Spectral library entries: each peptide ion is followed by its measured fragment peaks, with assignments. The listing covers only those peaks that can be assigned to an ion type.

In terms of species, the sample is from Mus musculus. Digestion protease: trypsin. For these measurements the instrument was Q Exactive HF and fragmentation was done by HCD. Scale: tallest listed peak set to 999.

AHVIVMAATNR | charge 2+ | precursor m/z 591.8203
158.09	84 [y_1-NH3]
175.12	360 [y_1]
181.11	157 [a_2]
185.16	33 [int VI-CO]
209.10	999 [b_2]
209.14	40 [int HV-CO]
213.16	25 [int VI]
237.13	27 [int HV]
290.16	28 [b_3-H2O]
308.17	553 [b_3]
332.16	25 [y_6^2+]
421.25	92 [b_4]
532.28	49 [y_5]
663.32	162 [y_6]
762.39	273 [y_7]
875.47	421 [y_8]
974.54	386 [y_9]
ID confidence: near certain